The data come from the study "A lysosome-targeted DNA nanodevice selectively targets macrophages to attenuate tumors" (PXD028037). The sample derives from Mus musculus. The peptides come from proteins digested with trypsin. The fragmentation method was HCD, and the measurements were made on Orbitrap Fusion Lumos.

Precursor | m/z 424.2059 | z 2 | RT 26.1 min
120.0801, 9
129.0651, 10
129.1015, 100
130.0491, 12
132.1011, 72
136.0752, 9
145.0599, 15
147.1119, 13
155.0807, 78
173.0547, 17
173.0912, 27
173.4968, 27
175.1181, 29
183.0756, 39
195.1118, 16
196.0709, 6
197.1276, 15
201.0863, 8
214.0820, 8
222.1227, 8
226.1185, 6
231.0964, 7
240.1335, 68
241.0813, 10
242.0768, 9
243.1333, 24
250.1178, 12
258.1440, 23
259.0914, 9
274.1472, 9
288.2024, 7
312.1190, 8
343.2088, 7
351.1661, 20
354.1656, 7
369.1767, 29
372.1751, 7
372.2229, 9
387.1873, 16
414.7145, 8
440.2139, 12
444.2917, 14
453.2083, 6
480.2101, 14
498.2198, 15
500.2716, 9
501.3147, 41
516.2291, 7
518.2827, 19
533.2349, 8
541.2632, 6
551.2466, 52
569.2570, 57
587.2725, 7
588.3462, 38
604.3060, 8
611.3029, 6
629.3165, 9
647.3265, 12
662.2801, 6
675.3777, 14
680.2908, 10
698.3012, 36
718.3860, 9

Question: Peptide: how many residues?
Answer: 7 amino acid residues.

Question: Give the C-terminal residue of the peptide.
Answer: That is leucine or isoleucine (L/I).

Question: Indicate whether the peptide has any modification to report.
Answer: No, nothing to report.

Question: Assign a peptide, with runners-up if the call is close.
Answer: EAEKEEL [high]

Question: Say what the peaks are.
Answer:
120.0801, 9 [?]
129.0651, 10 [?]
129.1015, 100 [?]
130.0491, 12 [?]
132.1011, 72 [y1]
136.0752, 9 [?]
145.0599, 15 [?]
147.1119, 13 [?]
155.0807, 78 [?]
173.0547, 17 [?]
173.0912, 27 [a2]
173.4968, 27 [?]
175.1181, 29 [?]
183.0756, 39 [b2-H2O]
195.1118, 16 [?]
196.0709, 6 [?]
197.1276, 15 [?]
201.0863, 8 [b2]
214.0820, 8 [?]
222.1227, 8 [?]
226.1185, 6 [?]
231.0964, 7 [?]
240.1335, 68 [?]
241.0813, 10 [?]
242.0768, 9 [?]
243.1333, 24 [y2-H2O]
250.1178, 12 [?]
258.1440, 23 [?]
259.0914, 9 [?]
274.1472, 9 [?]
288.2024, 7 [?]
312.1190, 8 [b3-H2O]
343.2088, 7 [?]
351.1661, 20 [y6-NH3++]
354.1656, 7 [?]
369.1767, 29 [EKE-H2O internal]
372.1751, 7 [y3-H2O]
372.2229, 9 [?]
387.1873, 16 [EKE internal]
414.7145, 8 [?]
440.2139, 12 [b4-H2O]
444.2917, 14 [?]
453.2083, 6 [?]
480.2101, 14 [?]
498.2198, 15 [?]
500.2716, 9 [y4-H2O]
501.3147, 41 [?]
516.2291, 7 [EKEE internal]
518.2827, 19 [y4]
533.2349, 8 [?]
541.2632, 6 [?]
551.2466, 52 [?]
569.2570, 57 [b5-H2O]
587.2725, 7 [b5]
588.3462, 38 [?]
604.3060, 8 [?]
611.3029, 6 [?]
629.3165, 9 [y5-H2O]
647.3265, 12 [y5]
662.2801, 6 [?]
675.3777, 14 [?]
680.2908, 10 [?]
698.3012, 36 [b6-H2O]
718.3860, 9 [?]

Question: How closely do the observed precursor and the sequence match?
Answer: Computed m/z 424.2058, giving +0.2 ppm error.

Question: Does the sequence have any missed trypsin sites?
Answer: The missed-cleavage count is 1, with no cut after K4.

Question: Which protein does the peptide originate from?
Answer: Rootletin (Crocc, Q8CJ40), residues 1033 to 1039; number of other genes with the same peptide: 1.